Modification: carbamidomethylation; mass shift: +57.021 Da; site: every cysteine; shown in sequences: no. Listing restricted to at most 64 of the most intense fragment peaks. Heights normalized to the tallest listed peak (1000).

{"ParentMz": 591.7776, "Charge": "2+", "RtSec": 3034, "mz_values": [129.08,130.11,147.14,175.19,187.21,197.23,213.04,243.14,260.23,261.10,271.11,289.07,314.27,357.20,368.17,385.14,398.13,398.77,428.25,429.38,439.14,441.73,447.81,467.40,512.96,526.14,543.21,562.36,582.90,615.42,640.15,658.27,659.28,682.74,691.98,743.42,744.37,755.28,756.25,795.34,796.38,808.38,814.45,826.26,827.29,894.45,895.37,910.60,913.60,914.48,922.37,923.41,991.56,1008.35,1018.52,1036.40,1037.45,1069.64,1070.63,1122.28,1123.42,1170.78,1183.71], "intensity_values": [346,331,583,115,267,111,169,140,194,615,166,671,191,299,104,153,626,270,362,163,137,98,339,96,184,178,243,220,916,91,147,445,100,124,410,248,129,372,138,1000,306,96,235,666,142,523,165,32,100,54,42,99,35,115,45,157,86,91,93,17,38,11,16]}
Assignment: (+42.01)-DMVHDDAPLK [favoured, 65%]; or anything else [outside chance, 35%]
Ions assigned:
* 129.08 = y1-H2O
* 147.14 = y1
* 243.14 = y2-NH3
* 260.23 = y2
* 261.10 = a2
* 271.11 = b2-H2O
* 289.07 = b2
* 357.20 = y3
* 398.13 = y7 2+
* 428.25 = y4
* 447.81 = y8 2+
* 543.21 = y5
* 582.90 = precursor-H2O 2+
* 640.15 = b5
* 658.27 = y6
* 659.28 = y6 iso1
* 755.28 = b6
* 756.25 = b6 iso1
* 795.34 = y7
* 796.38 = y7 iso1
* 826.26 = b7
* 827.29 = b7 iso1
* 894.45 = y8
* 895.37 = y8 iso1
* 923.41 = b8
* 1018.52 = b9-H2O
* 1036.40 = b9
* 1037.45 = b9 iso1

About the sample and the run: Sample: Danio rerio. Sample details: material: extracellular vesicles. Peptides were produced with trypsin as the protease. Tandem mass spectra were obtained on LTQ Orbitrap by means of HCD fragmentation. Low-resolution MS/MS; allow 0.5 m/z on fragment masses.